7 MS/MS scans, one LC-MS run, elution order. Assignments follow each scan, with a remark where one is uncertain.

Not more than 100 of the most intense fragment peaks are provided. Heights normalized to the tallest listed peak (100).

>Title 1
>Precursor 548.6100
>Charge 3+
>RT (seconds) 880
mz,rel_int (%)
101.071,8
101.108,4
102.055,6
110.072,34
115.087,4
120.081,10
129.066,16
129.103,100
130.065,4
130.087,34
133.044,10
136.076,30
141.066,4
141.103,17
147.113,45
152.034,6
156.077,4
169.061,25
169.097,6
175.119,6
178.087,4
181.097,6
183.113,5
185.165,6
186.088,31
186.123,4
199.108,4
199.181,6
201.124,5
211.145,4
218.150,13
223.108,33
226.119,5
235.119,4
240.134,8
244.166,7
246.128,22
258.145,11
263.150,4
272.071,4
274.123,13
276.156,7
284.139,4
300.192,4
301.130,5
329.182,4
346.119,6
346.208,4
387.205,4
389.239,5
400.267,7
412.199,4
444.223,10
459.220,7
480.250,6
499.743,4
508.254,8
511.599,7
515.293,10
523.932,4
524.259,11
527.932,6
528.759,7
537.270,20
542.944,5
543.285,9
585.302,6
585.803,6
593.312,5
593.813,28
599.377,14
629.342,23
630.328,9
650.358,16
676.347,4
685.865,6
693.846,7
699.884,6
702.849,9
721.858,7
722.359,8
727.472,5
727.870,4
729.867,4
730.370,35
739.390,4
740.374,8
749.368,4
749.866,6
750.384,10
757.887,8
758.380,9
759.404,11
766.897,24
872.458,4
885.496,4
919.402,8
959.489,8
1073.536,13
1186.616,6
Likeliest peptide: K[Carbamidomethyl]GTDYHKQPWQAK 35% / anything else 65%
Neutral mass: 1642.808 Da
Annotation:
y1 147.113
y2 218.150
y3 346.208
y5 629.342
y7 885.496
y9++ 593.312
y12++ 729.867
b4 459.220
b7++ 444.223
b8++ 508.254
b12++ 749.368
y1-H2O 129.103
y1-NH3 130.087
y2-NH3 201.124
y3-NH3 329.182
y6-NH3 740.374
b2-NH3 226.119
b8-NH3++ 499.743
prec-NH3+++ 542.944
QPW internal 412.199
immonium Q 101.071
immonium K 101.108
immonium H 110.072
immonium Y 136.076
b12++ isotope 749.866

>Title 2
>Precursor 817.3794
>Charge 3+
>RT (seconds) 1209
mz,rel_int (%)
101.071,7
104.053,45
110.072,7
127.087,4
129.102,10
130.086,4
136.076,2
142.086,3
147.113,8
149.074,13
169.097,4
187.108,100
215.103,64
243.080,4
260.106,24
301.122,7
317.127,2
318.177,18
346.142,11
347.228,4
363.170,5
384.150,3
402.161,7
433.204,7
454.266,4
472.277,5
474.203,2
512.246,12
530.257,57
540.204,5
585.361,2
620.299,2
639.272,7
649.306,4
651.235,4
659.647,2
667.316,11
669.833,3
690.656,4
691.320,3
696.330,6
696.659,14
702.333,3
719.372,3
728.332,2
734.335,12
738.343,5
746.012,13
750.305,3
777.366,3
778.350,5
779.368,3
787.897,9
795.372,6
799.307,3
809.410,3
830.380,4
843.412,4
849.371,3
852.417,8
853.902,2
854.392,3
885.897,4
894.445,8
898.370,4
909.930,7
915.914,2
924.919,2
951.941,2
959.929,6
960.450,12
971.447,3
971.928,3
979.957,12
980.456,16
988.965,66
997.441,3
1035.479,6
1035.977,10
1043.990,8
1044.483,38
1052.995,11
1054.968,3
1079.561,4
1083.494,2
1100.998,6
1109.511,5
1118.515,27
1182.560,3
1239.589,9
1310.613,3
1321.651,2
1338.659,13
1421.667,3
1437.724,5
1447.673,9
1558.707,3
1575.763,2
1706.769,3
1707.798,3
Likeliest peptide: DVMQGTDEHVVC[Carbamidomethyl]K[Carboxymethyl]VQHPNGNK 75% / anything else 25%
Neutral mass: 2449.116 Da
Annotation:
y1 147.113
y3 318.177
y9 1079.561
y10 1239.589
y10++ 620.299
y11 1338.659
y11++ 669.833
y12 1437.724
y12++ 719.372
y13++ 787.897
y14++ 852.417
y15++ 909.930
y16++ 960.450
y17++ 988.965
y18++ 1052.995
y18+++ 702.333
y19++ 1118.515
y19+++ 746.012
b2 215.103
b3 346.142
b4 474.203
y1-H2O 129.102
y1-NH3 130.086
y5-NH3 512.246
y6-NH3 649.306
y7-NH3 777.366
y14-H2O++ 843.412
y16-NH3++ 951.941
y17-H2O++ 979.957
y17-NH3++ 980.456
y18-H2O++ 1043.990
y18-NH3++ 1044.483
y19-H2O++ 1109.511
a2 187.108
MQ internal 260.106
MQG internal 317.127
QGTD internal 402.161
immonium Q 101.071
immonium M 104.053
immonium H 110.072

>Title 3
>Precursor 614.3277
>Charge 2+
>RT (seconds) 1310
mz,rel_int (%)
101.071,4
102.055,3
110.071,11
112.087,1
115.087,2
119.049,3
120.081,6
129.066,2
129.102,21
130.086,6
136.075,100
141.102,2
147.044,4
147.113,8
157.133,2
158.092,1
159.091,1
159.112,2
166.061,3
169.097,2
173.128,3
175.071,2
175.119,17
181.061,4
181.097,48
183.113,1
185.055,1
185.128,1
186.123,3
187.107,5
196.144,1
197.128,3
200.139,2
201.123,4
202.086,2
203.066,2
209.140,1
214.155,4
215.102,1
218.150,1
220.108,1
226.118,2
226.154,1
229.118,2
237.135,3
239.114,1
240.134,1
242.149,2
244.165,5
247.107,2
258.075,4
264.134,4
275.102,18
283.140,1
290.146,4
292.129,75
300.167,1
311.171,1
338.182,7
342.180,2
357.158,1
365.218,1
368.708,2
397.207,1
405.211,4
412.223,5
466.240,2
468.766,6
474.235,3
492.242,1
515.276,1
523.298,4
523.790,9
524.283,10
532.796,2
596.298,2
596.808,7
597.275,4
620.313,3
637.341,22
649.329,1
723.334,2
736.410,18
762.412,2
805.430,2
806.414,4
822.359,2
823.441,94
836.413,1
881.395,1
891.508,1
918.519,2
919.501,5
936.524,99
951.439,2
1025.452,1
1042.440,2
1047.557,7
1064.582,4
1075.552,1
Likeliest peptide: YQISVNK[Carbamidomethyl]YR 90%
Bonds covered: 8 of 8 | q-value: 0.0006 | From protein: Fibrinogen beta chain (FGB, P02675) | Neutral mass: 1226.641 Da
Annotation:
y1 175.119
y2 338.182
y3 523.298
y4 637.341
y5 736.410
y5++ 368.708
y6 823.441
y6++ 412.223
y7 936.524
y7++ 468.766
y8 1064.582
y8++ 532.796
b2 292.129
b3 405.211
b4 492.242
y1-NH3 158.092
y4-NH3 620.313
y6-H2O 805.430
y6-NH3 806.414
y7-H2O 918.519
y7-NH3 919.501
y8-NH3 1047.557
y8-H2O++ 523.790
y8-NH3++ 524.283
b2-NH3 275.102
b4-H2O 474.235
a2 264.134
SV-CO internal 159.112
SV-H2O internal 169.097
IS-CO internal 173.128
IS-H2O internal 183.113
SV internal 187.107
IS internal 201.123
QI-CO internal 214.155
QI internal 242.149
NK[Carbamidomethyl] internal 300.167
immonium Q 101.071
immonium R-NH3 112.087
immonium Y 136.075

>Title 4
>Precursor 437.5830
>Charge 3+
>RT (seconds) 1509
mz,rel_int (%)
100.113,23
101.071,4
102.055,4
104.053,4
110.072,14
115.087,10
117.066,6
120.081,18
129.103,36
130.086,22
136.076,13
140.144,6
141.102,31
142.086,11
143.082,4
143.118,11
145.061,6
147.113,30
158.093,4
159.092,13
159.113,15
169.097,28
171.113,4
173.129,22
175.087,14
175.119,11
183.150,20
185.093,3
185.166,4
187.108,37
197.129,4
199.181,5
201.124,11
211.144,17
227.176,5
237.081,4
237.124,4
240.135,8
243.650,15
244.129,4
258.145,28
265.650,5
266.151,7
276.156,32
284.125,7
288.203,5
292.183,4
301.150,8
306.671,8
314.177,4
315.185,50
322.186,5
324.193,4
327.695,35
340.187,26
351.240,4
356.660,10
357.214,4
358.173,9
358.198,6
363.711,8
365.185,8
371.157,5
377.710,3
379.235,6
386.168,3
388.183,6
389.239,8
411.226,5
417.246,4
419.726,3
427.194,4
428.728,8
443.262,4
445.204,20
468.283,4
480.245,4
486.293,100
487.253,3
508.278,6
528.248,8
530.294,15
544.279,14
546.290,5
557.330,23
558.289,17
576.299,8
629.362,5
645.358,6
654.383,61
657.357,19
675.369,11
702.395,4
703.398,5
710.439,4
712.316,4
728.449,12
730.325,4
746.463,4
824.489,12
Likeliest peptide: VSNK[Carboxymethyl]GLPAPIEK 75% / anything else 25%
Neutral mass: 1309.727 Da
Annotation:
y1 147.113
y2 276.156
y3 389.239
y4 486.293
y4++ 243.650
y5 557.330
y6 654.383
y6++ 327.695
y8 824.489
b2 187.108
b3 301.150
b4 487.253
b4++ 244.129
b5 544.279
b6 657.357
b7++ 377.710
y1-H2O 129.103
y1-NH3 130.086
y2-H2O 258.145
y4-H2O 468.283
b2-H2O 169.097
b3-NH3 284.125
a2 159.113
a6 629.362
GL-CO internal 143.118
GL internal 171.113
LP-CO internal 183.150
LP internal 211.144
PAP internal 266.151
PIE internal 340.187
K[Carboxymethyl]GL internal 357.214
NK[Carboxymethyl]G internal 358.173
LPAP internal 379.235
SNK[Carboxymethyl] internal 388.183
APIE internal 411.226
SNK[Carboxymethyl]G internal 445.204
PAPIE internal 508.278
immonium E 102.055

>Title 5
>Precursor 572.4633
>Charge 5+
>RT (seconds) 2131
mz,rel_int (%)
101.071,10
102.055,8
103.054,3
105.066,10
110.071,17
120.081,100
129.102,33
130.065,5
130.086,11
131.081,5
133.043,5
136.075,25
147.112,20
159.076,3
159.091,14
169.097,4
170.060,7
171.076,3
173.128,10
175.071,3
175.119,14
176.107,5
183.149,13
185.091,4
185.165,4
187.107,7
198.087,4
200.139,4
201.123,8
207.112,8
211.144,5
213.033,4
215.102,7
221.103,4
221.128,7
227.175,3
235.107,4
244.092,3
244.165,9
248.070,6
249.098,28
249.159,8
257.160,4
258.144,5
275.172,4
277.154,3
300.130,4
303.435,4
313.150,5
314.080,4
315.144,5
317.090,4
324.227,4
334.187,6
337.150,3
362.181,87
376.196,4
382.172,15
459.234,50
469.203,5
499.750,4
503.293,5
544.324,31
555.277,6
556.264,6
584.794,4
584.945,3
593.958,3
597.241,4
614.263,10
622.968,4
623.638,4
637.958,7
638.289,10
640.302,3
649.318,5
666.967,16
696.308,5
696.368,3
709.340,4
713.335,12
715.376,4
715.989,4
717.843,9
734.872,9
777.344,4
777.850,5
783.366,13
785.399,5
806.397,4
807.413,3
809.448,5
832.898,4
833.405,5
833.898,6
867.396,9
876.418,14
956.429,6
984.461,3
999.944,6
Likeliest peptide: WQQGNVFSC[Carbamidomethyl]SVMHEALH[Carbamidomethyl]NHYTQK 35% / WQQGNVFSC[Carbamidomethyl]SVMHEALHNH[Carbamidomethyl]YTQK 35% / anything else 30%
Neutral mass: 2857.280 Da
Annotation (top candidate):
y1 147.112
y2 275.172
y7 984.461
y9++ 584.794
y10++ 649.318
y11++ 717.843
y12++ 783.366
y13++ 832.898
y14++ 876.418
y15++ 956.429
y15+++ 637.958
y16++ 999.944
y16+++ 666.967
y17+++ 715.989
b2 315.144
b5 614.263
b6 713.335
y1-H2O 129.102
y1-NH3 130.086
y2-H2O 257.160
y2-NH3 258.144
b5-NH3 597.241
b6-NH3 696.308
QGN internal 300.130
immonium Q 101.071
immonium E 102.055
immonium H 110.071
immonium F 120.081
immonium C(cam) 133.043
immonium Y 136.075
immonium W 159.091
y15+++ isotope 638.289
y13++ isotope 833.405

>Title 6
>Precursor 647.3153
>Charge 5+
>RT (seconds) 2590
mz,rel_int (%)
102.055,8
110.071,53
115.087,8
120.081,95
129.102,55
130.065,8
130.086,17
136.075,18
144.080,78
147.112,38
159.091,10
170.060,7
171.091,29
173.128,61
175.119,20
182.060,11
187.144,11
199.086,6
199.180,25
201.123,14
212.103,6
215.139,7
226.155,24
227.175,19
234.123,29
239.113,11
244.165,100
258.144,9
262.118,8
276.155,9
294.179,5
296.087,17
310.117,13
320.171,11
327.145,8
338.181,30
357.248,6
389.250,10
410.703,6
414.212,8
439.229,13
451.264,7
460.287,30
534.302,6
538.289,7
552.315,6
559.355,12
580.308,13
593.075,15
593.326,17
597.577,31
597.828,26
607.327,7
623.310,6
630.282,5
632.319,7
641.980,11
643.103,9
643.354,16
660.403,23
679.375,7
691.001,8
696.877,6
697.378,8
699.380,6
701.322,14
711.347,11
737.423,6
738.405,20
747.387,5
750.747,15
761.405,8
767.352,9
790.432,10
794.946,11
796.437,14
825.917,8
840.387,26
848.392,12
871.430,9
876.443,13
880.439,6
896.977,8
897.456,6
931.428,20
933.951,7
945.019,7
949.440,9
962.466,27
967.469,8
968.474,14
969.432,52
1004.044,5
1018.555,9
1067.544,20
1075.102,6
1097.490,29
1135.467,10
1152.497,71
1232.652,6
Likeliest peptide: LYHSEAFTVNFGDTEEAKK[Carbamidomethyl]QINDYVEK 35% / LYHSEAFTVNFGDTEEAK[Carbamidomethyl]KQINDYVEK 35% / anything else 30%
Neutral mass: 3231.540 Da
Annotation (top candidate):
y1 147.112
y2 276.155
y4 538.289
y6 767.352
y7 880.439
y11++ 696.877
y12++ 761.405
y13++ 825.917
y14++ 876.443
y15++ 933.951
y16++ 962.466
y16+++ 641.980
y17+++ 691.001
b3 414.212
b5 630.282
b6 701.322
b7 848.392
b8 949.440
y1-H2O 129.102
y1-NH3 130.086
y2-H2O 258.144
b8-H2O 931.428
immonium E 102.055
immonium H 110.071
immonium F 120.081
immonium Y 136.075
y11++ isotope 697.378

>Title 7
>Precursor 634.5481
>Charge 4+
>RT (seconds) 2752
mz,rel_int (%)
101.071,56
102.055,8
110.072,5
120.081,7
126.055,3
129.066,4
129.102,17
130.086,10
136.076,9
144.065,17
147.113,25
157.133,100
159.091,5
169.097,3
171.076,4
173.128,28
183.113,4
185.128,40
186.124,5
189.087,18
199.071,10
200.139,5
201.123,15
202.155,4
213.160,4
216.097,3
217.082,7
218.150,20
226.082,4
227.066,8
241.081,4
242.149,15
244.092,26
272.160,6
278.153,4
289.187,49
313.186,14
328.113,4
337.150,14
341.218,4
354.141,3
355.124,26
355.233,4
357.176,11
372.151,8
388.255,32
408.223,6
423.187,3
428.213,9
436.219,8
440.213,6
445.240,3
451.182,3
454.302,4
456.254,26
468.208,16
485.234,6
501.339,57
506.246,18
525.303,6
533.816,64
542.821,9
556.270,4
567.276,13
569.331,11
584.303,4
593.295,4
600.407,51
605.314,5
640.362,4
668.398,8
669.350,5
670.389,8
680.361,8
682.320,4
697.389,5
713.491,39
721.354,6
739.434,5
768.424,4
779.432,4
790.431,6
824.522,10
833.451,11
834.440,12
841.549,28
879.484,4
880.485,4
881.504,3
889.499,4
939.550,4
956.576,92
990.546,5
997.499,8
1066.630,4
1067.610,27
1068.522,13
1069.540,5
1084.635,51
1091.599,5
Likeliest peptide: DTEEEDFHVDQVTTVK[Carbamidomethyl]VPMMK 40% / anything else 60%
Neutral mass: 2534.163 Da
Annotation:
y1 147.113
y2 278.153
y4 506.246
y5 605.314
y6 790.431
y7 889.499
y8 990.546
y9 1091.599
b2 217.082
y1-H2O 129.102
y1-NH3 130.086
b2-H2O 199.071
b3-H2O 328.113
a2 189.087
immonium Q 101.071
immonium E 102.055
immonium H 110.072
immonium F 120.081

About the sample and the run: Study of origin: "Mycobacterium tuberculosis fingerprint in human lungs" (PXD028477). Species listed for the study: Homo sapiens and Mycobacterium tuberculosis H37Rv. EBC lyophilised; 35 µg protein in 5% SDS, TCEP/chloroacetamide, S-Trap trypsin digestion; nanoLC C18 50 cm, 60 min gradient, Q Exactive HF-X DDA top12 HCD; Mascot search against human and M. tuberculosis H37Rv. Conditions of this sample: material: exhaled breath condensate; extract: total protein, trypsin digest. The protease here was trypsin. Run on Q Exactive HF-X.